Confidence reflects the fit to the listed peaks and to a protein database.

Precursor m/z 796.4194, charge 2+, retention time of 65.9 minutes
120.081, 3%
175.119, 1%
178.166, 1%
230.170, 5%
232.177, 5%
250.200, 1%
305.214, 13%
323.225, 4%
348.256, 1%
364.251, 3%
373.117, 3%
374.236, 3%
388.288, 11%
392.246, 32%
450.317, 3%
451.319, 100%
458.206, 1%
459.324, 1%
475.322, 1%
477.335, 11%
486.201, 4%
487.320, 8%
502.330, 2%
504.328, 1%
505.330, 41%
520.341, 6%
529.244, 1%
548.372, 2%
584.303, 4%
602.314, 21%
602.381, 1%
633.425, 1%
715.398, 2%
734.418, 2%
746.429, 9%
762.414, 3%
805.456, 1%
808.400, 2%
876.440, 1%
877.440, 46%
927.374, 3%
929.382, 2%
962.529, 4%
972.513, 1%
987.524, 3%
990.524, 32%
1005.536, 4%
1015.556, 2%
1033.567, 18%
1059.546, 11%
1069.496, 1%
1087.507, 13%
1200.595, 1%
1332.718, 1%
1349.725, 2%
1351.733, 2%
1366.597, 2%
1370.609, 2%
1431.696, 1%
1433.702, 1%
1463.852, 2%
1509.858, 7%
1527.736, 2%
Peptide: (tmtpro)-SLPC(cam)DIC(triox)K(tmtpro) [high, 90%]
Chemical formula: C54[13C]14H116N12[15N]4O22S2
Theoretical neutral mass: 1590.8243 Da
Bond coverage: 7 of 7
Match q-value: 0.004
Species: Rattus norvegicus
Order not fixed by the main ion series: none
Marked peaks: 451.319 y1, 877.440 b5, 505.330 b2, 392.246 b1, 990.524 b6, 602.314 y2, 1087.507 y6, 305.214 tag ion, 477.335 a2, 487.320 b2-H2O, 584.303 y2-H2O, 962.529 a6, 486.201 int LPC(cam)D, 762.414 b4, 373.117 int PC(cam)D, 364.251 a1, 715.398 y3, 734.418 a4, 1069.496 y6-H2O, 972.513 b6-H2O, 1200.595 y7, 602.381 b3

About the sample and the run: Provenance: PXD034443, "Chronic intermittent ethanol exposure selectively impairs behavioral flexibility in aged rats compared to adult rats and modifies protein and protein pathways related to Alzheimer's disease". This one is from Rattus norvegicus. Digestion protease: trypsin. The measurements were made on Q Exactive HF.